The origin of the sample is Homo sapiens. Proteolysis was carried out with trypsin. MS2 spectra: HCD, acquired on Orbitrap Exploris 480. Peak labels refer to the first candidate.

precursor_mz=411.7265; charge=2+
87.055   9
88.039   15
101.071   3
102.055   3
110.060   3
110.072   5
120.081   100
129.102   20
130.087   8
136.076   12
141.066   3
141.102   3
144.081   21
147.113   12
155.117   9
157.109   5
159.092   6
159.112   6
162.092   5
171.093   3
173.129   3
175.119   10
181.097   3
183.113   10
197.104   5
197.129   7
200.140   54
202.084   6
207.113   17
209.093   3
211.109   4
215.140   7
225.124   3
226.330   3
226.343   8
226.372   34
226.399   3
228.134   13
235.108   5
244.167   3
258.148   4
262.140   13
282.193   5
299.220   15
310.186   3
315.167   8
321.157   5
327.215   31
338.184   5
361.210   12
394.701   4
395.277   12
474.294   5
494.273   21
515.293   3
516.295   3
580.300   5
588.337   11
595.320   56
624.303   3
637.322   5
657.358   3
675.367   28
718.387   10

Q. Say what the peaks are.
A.
* 175.119 = y1
* 338.184 = y2
* 494.273 = y4
* 595.320 = y5
* 228.134 = b2
* 157.109 = y1-H2O
* 321.157 = y2-NH3
* 211.109 = b2-NH3
* 87.055 = a1
* 200.140 = a2
* 258.148 = int TGV
* 136.076 = imm(Y)

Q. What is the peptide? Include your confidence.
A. NLTGVYR (confidence 95%)

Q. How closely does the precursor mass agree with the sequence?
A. The m/z should be 411.7271 in theory, so the error is -1.3 ppm.